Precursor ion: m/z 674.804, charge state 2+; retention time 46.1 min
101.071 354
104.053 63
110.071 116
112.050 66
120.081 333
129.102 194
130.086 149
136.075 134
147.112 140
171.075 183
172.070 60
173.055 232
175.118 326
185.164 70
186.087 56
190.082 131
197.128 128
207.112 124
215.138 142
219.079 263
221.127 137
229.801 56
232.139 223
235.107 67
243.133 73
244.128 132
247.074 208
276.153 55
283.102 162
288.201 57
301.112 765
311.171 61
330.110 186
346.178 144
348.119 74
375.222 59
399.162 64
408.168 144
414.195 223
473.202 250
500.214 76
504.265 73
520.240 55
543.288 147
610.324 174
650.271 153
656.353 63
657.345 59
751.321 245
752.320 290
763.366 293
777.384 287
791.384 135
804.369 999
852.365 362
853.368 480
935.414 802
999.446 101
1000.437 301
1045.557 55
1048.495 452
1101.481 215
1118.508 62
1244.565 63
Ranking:
1) DGQLMGQDEVEK (prob. 0.99)
Molecular formula: C54H89N15O23S | Calculated mass: 1347.5976 Da | Bonds covered: 8 of 11 | Source protein: Chaperone protein Skp (skp, Q9KPW1) | Species: Vibrio cholerae | Residues whose order the peaks leave open: D1-G2, G6-D8
Fragment matches:
m/z 101.071: immonium Q
m/z 104.053: immonium M
m/z 129.102: y1-H2O+
m/z 130.086: y1-NH3+
m/z 147.112: y1+
m/z 173.055: b2+
m/z 276.153: y2+
m/z 283.102: b3-H2O+
m/z 301.112: b3+
m/z 375.222: y3+
m/z 414.195: b4+
m/z 504.265: y4+
m/z 804.369: y7+
m/z 935.414: y8+
m/z 1048.495: y9+

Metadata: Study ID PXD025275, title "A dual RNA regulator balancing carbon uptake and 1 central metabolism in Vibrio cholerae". Sample origin: Vibrio cholerae O1 biovar El Tor str. N16961. Conditions of this sample: material: cell lysate immunoprecipitate; genotype: wild type with empty vector control; treatment: anti-FLAG pull-down; medium: LB; time: mid-log phase. Protease for the digest: trypsin. Precursors were fragmented using HCD; instrument: Q Exactive Plus.